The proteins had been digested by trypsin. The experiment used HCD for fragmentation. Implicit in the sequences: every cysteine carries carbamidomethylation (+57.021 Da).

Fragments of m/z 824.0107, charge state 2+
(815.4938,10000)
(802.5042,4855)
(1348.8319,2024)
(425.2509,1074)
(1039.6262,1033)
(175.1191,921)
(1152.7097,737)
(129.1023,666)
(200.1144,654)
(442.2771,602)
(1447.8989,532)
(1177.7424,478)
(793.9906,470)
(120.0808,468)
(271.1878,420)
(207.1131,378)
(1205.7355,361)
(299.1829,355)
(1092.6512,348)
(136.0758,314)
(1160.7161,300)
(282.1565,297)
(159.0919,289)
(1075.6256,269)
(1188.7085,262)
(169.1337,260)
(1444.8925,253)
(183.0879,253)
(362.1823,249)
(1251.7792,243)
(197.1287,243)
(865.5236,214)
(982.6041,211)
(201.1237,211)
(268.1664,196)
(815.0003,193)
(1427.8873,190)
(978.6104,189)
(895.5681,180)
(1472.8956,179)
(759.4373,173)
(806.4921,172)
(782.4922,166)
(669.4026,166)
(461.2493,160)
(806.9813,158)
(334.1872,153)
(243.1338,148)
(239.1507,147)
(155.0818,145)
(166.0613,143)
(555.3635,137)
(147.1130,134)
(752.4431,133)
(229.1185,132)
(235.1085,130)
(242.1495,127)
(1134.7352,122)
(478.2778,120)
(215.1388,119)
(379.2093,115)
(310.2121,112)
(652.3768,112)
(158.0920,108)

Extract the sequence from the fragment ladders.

The 2+ precursor at m/z 824.0107 corresponds to a neutral mass of 1646.007 Da.

Here is the y series, read from the C-terminus and starting from water plus a proton (19.018):
y1 175.1191: +156.1013 = R
y ion 442.2771: +267.1580 = an unread stretch
y ion 555.3635: +113.0864 = L/I
y ion 669.4026: +114.0391 = N
y ion 782.4922: +113.0896 = L/I
y ion 895.5681: +113.0759 = L/I
y ion 982.6041: +87.0360 = S
y ion 1039.6262: +57.0221 = G
y ion 1152.7097: +113.0835 = L/I
y ion 1251.7792: +99.0695 = V
y ion 1348.8319: +97.0527 = P
y ion 1447.8989: +99.0670 = V
Subtracting the last y ion from MH+: 199.12 = a mass that would fit A + K, or A + Q

b series, N-terminal residue first, counted from a proton (1.007):
b ion 200.1144: +199.1071 = a mass that would fit A + Q
b ion 299.1829: +99.0685 = V
b ion 752.4431: +453.2602 = an unread stretch
b ion 865.5236: +113.0805 = L/I
b ion 978.6104: +113.0868 = L/I
b ion 1092.6512: +114.0408 = N
b ion 1205.7355: +113.0843 = L/I
b ion 1472.8956: +267.1601 = an unread stretch
Final b -> MH+ less water: 156.11 = R

From these steps alone: <gap 199.1071>VPVLGSLLNL<gap 267.1601>R. Read L as L or I.

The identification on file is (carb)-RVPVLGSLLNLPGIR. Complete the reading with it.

(carb)-R weighs 199.107, for the gap of 199.1071.
PGI weighs 267.158, for the gap of 267.1601.
Peptide mass: 1645.999 Da (calculated).

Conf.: secure
Explained peaks:
155.0818: internal-PG
158.0920: y1-NH3
169.1337: internal-VP-CO
175.1191: y1
197.1287: internal-VP
200.1144: b1
201.1237: internal-SL
268.1664: internal-LPG
271.1878: a2
282.1565: b2-NH3
299.1829: b2
310.2121: internal-PVL
379.2093: b3-NH3
425.2509: y4-NH3
442.2771: y4
478.2778: b4-NH3
555.3635: y5
652.3768: y6-NH3
669.4026: y6
752.4431: b7
782.4922: y7
815.0003: p-H2O²⁺
815.4938: p-NH3²⁺
865.5236: b8
895.5681: y8
978.6104: b9
982.6041: y9
1039.6262: y10
1075.6256: b10-NH3
1092.6512: b10
1152.7097: y11
1177.7424: a11
1188.7085: b11-NH3
1205.7355: b11
1251.7792: y12
1348.8319: y13
1444.8925: a14
1447.8989: y14
1472.8956: b14